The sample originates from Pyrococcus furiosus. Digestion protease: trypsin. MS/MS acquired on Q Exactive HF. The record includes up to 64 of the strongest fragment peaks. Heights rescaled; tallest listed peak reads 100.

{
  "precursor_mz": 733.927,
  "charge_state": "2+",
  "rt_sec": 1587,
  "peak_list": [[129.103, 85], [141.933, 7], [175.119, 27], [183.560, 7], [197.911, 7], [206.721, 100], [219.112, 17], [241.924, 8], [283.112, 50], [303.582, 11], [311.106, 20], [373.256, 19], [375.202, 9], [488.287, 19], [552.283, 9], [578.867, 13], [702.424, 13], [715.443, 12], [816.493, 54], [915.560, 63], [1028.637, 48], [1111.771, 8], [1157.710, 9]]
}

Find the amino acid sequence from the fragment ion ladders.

Precursor m/z 733.927 at 2+ works out to 1465.839 Da neutral mass.

y series from the C-terminal end, starting value H2O + H+ (19.018):
y1 175.119: +156.101 = R
y3 373.256: +198.137 = tentatively V + V
y4 488.287: +115.031 = D
y6 715.443: +227.156 = possibly A + R, or K + V (order not shown)
y7 816.493: +101.050 = T
y8 915.560: +99.067 = V
y9 1028.637: +113.077 = L/I
MH+ minus the last y ion: 438.21 = an open gap

Beginning at a proton (1.007), read the b ions from the N-terminus:
b2 311.106: +310.099 = possibly M(+15.99) + Y (order not shown)
b4 552.283: +241.177 = possibly K + L/I (order not shown)

Across the two ladders, b 311.106 to the complement of y 1028.637: 128.11 = K

The steps fix <gap 310.099>KLVT<gap 227.156>D<gap 198.137>R, where a mass stands for residues that they leave open. Mass does not tell L from I, so L stands for either.

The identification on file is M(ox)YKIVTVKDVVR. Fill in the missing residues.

- M(ox)Y: calculated 310.099, observed 310.099
- VK: calculated 227.163, observed 227.156
- VV: calculated 198.137, observed 198.137
Whole peptide: calculated 1465.833 Da, measured 1465.839.

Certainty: confident
Ions assigned: 915.560 is y8, 816.493 is y7, 283.112 is a2, 1028.637 is y9, 175.119 is y1, 311.106 is b2, 488.287 is y4, 373.256 is y3, 578.867 is y10 2+, 715.443 is y6, 375.202 is b3-CH4SO, 552.283 is b4